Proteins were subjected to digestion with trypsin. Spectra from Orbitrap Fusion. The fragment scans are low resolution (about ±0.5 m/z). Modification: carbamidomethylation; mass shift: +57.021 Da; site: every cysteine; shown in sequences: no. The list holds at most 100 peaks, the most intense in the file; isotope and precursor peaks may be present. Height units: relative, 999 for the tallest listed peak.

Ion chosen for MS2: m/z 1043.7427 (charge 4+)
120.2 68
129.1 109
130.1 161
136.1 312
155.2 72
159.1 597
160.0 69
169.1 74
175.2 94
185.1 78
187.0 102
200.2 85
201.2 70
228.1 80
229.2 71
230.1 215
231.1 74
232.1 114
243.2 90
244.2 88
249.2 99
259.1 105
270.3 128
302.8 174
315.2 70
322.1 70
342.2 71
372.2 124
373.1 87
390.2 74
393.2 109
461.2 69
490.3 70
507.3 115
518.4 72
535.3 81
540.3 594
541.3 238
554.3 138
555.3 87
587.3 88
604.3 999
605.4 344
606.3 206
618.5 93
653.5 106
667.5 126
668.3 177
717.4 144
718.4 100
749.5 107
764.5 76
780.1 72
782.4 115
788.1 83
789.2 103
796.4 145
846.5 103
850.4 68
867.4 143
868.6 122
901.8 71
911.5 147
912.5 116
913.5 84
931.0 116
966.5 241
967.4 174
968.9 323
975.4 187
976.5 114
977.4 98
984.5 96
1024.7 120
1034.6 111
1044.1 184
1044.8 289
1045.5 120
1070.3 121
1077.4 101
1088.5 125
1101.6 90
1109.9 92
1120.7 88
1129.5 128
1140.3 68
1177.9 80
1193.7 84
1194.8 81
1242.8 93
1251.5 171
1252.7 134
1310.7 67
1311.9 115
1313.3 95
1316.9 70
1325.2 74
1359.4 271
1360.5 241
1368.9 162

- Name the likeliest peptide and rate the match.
  MLTHAIEAVGPDVLANTHQSGGGEDFSWYLEEIPGAM[Oxidation]GR - 99%

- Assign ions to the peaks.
  Imm-F (120.2), Imm-Y (136.1), Imm-W (159.1), y1 (175.2), b2-NH3 (228.1), y2 (232.1), y6²⁺ (302.8), y5-NH3 (490.3), y5 (507.3), b5 (554.3), y6-NH3 (587.3), y6 (604.3), y6 isotope (605.4), b12²⁺ (618.5), y7 (717.4), b7 (796.4), y8 (846.5), b8-NH3 (850.4), b8 (867.4), b9 (966.5), b9 isotope (967.4), y9 (975.4), y9 isotope (976.5), b20-H2O²⁺ (1034.6), y10 (1088.5), b23²⁺ (1129.5), b24²⁺ (1193.7), y11 (1251.5)

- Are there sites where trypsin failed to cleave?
  No missed cleavages.

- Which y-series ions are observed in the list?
  y1, y2, y5, y6, y7, y8, y9, y10 and y11.